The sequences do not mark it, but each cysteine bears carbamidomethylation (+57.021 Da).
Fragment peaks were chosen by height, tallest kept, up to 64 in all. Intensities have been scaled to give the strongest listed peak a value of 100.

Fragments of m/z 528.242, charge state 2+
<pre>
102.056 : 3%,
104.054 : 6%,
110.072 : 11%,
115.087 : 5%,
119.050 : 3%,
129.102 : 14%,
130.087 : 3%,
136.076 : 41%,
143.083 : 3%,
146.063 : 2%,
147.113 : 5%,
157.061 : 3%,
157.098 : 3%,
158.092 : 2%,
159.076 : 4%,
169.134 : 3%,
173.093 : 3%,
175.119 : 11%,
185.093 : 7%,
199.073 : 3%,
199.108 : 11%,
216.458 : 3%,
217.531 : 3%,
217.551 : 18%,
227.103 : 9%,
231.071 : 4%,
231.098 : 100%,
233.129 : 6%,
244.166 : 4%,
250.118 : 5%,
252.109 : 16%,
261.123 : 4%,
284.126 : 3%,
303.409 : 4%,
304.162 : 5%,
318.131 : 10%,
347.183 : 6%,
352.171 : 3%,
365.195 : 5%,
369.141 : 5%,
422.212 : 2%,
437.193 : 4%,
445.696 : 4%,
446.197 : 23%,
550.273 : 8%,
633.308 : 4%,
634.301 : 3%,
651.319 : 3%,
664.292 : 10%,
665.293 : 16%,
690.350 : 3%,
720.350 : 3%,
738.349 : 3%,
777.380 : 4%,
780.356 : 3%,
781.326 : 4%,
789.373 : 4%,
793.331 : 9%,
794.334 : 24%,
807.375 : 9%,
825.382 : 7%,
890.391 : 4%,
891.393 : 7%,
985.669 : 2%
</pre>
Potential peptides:
#1 HNIGQTSSPD (0.99)
Chemical formula: C42H66N14O18 | Observed mass: 1054.469 Da | Residues the ladder does not order: H1-N2, P9-D10
Ions assigned:
<pre>
102.056 : 3% (none),
104.054 : 6% (none),
110.072 : 11% (imm H),
115.087 : 5% (none),
119.050 : 3% (none),
129.102 : 14% (none),
130.087 : 3% (none),
136.076 : 41% (none),
143.083 : 3% (none),
146.063 : 2% (none),
147.113 : 5% (none),
157.061 : 3% (none),
157.098 : 3% (none),
158.092 : 2% (none),
159.076 : 4% (none),
169.134 : 3% (none),
173.093 : 3% (none),
175.119 : 11% (none),
185.093 : 7% (none),
199.073 : 3% (none),
199.108 : 11% (none),
216.458 : 3% (none),
217.531 : 3% (none),
217.551 : 18% (none),
227.103 : 9% (none),
231.071 : 4% (none),
231.098 : 100% (y2),
233.129 : 6% (none),
244.166 : 4% (none),
250.118 : 5% (none),
252.109 : 16% (b2),
261.123 : 4% (none),
284.126 : 3% (none),
303.409 : 4% (none),
304.162 : 5% (none),
318.131 : 10% (y3),
347.183 : 6% (b3-H2O),
352.171 : 3% (none),
365.195 : 5% (b3),
369.141 : 5% (none),
422.212 : 2% (b4),
437.193 : 4% (none),
445.696 : 4% (none),
446.197 : 23% (none),
550.273 : 8% (b5),
633.308 : 4% (b6-H2O),
634.301 : 3% (b6-NH3),
651.319 : 3% (b6),
664.292 : 10% (none),
665.293 : 16% (none),
690.350 : 3% (none),
720.350 : 3% (b7-H2O),
738.349 : 3% (b7),
777.380 : 4% (none),
780.356 : 3% (none),
781.326 : 4% (none),
789.373 : 4% (none),
793.331 : 9% (none),
794.334 : 24% (none),
807.375 : 9% (b8-H2O),
825.382 : 7% (b8),
890.391 : 4% (none),
891.393 : 7% (none),
985.669 : 2% (none)
</pre>

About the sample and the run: Proteolytic enzyme: trypsin. Precursor fragmentation: HCD.